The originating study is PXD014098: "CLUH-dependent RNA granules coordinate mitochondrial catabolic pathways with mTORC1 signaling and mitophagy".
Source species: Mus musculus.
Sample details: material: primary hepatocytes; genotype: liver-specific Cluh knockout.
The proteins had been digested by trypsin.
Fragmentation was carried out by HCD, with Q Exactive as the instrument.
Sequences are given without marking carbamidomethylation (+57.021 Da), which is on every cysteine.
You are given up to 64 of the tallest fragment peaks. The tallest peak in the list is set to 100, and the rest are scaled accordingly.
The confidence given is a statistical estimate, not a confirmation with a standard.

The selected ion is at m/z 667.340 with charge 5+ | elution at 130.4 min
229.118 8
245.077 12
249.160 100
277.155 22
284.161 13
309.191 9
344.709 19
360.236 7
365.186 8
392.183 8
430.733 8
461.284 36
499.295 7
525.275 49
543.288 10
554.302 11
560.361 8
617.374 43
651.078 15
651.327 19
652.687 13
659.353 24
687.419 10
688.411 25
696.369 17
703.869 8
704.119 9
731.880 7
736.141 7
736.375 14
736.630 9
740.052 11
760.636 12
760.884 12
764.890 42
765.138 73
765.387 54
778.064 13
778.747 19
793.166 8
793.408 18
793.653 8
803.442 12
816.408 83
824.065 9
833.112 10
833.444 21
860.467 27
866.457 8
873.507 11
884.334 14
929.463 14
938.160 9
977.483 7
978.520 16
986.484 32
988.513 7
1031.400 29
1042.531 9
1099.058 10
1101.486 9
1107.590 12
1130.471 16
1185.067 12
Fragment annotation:
mz,ion
360.236,y3+
461.284,y4+
617.374,y6+
309.191,y6++
688.411,y7+
344.709,y7++
803.442,y8+
860.467,y9+
430.733,y9++
988.513,y10+
543.288,y11++
978.520,y20++
652.687,y20+++
778.747,y23+++
833.112,y24+++
938.160,y27+++
277.155,b2+
392.183,b3+
249.160,a2+
833.444,y24+++ 13C
Top candidate: YLDEDTVYHLQPSGRFVIGGPQGDAGVTGRK, probability 99%
Calculated monoisotopic mass: 3331.6586 Da
Backbone bonds with an ion: 14 of 30
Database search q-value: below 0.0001
From protein: S-adenosylmethionine synthase isoform type-1 (Mat1a, Q91X83)
Organism: Mus musculus
Neutral mass: 3331.664 Da
Order not fixed by the main ion series: Y1-L2, D5-V7, H9-Q11, P12-G20, G26-V27, G29-K31